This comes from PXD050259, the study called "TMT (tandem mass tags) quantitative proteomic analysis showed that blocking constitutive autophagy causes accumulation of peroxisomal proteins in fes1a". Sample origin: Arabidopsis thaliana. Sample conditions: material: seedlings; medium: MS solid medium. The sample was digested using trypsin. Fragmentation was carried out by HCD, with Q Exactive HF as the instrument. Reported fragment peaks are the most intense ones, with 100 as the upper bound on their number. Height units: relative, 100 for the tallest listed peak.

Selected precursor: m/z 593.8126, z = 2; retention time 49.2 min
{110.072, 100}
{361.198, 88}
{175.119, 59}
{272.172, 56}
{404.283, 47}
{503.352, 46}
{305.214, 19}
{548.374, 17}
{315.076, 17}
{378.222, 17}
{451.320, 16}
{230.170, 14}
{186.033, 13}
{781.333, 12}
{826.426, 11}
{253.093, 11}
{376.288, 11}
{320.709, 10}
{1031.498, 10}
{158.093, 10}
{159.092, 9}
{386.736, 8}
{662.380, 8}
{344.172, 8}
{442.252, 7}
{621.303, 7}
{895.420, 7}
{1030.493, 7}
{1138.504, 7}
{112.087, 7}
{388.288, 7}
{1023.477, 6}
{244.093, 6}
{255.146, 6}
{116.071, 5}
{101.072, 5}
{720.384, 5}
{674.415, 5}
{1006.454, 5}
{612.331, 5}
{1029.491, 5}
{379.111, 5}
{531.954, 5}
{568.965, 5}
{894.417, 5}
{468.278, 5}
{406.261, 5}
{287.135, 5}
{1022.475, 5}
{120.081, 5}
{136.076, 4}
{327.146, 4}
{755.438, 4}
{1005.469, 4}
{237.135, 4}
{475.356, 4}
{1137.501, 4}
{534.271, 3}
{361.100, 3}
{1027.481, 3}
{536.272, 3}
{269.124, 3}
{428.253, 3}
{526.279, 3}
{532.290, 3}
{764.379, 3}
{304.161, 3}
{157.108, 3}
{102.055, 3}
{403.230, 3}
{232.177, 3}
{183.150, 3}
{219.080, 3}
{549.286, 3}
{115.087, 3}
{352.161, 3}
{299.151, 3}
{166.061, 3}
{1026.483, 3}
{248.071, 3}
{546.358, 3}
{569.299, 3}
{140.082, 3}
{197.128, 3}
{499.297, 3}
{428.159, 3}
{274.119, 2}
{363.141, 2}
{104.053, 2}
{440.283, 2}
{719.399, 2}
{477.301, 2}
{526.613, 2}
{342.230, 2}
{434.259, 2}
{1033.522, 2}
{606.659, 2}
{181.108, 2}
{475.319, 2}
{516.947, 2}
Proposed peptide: [+304.2071]-YSGVDWR
Confidence in the match: strong, 85%
Theoretical neutral mass: 1185.6103 Da | Precursor error: +0.3 ppm | Bond coverage: 4 of 6 | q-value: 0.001 | Order not shown by the fragments: S2-G3, V4-D5
Annotated peaks: 112.087 R-NH3 immonium; 136.076 Y immonium; 157.108 y1-H2O; 158.093 y1-NH3; 159.092 W immonium; 175.119 y1; 305.214 intact tag; 344.172 y2-NH3; 361.198 y2; 440.283 a1; 468.278 b1; 612.331 b3; 826.426 b5